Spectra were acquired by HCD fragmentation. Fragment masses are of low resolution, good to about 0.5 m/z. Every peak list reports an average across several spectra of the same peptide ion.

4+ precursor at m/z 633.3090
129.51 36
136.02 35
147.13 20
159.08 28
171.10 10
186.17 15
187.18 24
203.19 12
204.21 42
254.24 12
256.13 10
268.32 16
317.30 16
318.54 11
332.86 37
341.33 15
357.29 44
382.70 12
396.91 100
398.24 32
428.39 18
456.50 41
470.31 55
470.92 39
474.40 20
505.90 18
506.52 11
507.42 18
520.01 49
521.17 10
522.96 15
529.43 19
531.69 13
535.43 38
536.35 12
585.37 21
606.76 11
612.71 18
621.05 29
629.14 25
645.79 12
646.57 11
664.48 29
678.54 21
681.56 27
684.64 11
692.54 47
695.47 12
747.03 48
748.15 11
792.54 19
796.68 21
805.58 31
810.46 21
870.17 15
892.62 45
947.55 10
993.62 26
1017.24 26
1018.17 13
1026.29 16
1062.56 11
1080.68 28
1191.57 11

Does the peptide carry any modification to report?
Negative.

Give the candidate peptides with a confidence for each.
1. RLQHEQFVMAVEDHDQSYLGK | confident, 99%

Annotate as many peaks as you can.
136.02	imm Y
147.13	y1
186.17	y2-H2O
187.18	y2-NH3
204.21	y2
268.32	b4++
317.30	y3
332.86	b5++
396.91	b6++
398.24	b3 or y10+++
470.31	b7++
474.40	y8++
507.42	a4
520.01	b8++
531.69	y14+++ or y9++
535.43	b4
536.35	b4 isotope
585.37	b9++
621.05	b10++
629.14	parent-H2O++++
645.79	y11++
664.48	b5
681.56	y12++
684.64	b17+++
695.47	y6
747.03	y13++
796.68	y14++
810.46	y7
870.17	y15++
947.55	y8
1017.24	b17-H2O++
1026.29	b17++
1062.56	y9
1191.57	y10

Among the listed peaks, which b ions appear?
b4, b5, b6, b7, b8, b9, b10 and b17.